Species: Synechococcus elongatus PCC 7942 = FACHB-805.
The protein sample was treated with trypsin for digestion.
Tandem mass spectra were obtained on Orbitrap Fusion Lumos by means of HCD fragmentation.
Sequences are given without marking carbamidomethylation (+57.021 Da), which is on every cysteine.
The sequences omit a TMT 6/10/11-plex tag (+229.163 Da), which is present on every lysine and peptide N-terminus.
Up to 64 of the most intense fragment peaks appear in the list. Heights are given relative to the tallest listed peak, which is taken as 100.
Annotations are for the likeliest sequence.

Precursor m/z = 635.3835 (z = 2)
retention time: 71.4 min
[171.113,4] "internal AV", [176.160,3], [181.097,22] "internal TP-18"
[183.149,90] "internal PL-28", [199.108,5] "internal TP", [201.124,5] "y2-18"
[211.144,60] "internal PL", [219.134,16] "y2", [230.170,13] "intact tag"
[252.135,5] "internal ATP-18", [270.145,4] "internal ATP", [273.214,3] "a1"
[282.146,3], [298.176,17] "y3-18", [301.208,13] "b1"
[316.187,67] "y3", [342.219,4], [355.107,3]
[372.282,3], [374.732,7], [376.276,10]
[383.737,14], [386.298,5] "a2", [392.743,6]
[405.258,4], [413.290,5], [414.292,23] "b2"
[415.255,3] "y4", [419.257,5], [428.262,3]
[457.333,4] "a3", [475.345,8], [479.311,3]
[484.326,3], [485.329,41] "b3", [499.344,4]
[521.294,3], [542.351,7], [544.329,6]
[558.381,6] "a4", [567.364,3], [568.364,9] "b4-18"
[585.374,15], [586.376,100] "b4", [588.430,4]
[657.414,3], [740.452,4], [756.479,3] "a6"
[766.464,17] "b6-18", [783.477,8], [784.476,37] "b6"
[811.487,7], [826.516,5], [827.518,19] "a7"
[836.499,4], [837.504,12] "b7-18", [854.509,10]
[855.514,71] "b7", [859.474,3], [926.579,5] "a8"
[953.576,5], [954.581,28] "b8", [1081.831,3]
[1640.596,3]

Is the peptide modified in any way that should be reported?
None to report.

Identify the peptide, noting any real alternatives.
{"AIATPTAVPLS": "99%"}